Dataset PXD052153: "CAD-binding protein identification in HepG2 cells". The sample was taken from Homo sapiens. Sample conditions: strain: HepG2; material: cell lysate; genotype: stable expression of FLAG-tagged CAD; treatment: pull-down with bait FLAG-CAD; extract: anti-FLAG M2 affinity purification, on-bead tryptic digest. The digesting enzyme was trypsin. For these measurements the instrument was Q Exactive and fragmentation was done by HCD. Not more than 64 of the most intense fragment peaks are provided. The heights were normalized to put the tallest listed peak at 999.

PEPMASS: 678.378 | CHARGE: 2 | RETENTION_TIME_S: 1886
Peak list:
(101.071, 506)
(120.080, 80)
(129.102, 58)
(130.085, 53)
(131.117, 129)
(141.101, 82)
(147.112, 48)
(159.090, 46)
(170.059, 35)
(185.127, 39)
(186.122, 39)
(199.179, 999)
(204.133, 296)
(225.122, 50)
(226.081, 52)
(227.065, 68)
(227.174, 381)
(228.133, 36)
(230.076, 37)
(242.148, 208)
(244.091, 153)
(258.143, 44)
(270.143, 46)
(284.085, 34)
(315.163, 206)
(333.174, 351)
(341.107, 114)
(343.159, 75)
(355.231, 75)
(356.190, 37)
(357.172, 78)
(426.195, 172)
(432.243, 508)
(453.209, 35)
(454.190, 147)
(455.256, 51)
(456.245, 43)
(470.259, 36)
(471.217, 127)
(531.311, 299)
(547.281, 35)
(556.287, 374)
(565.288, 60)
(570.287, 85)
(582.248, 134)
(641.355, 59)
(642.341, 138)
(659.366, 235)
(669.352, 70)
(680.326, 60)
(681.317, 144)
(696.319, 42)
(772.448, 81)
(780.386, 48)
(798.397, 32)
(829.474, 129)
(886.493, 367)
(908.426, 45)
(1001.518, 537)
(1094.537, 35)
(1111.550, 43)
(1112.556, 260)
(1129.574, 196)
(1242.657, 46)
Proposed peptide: ILQDGGLQVVE[Carbamidomethyl]K
P(correct): 0.75
Assignments: 101.071 Q immonium | 129.102 y(1)-H2O | 130.085 y(1)-NH3 | 147.112 y(1) | 199.179 a(2) | 227.174 b(2) | 228.133 int QV | 230.076 int DGG | 242.148 int LQ | 244.091 int QD | 315.163 y(2)-H2O | 333.174 y(2) | 343.159 int DGGL | 355.231 b(3) | 356.190 int GGLQ | 357.172 int LQD | 432.243 y(3) | 470.259 b(4) | 531.311 y(4) | 556.287 y(10)-H2O^2 | 565.288 y(10)^2 | 641.355 y(5)-H2O | 642.341 y(5)-NH3 | 659.366 y(5) | 772.448 y(6) | 829.474 y(7) | 886.493 y(8) | 1001.518 y(9) | 1112.556 y(10)-NH3 | 1129.574 y(10) | 1242.657 y(11)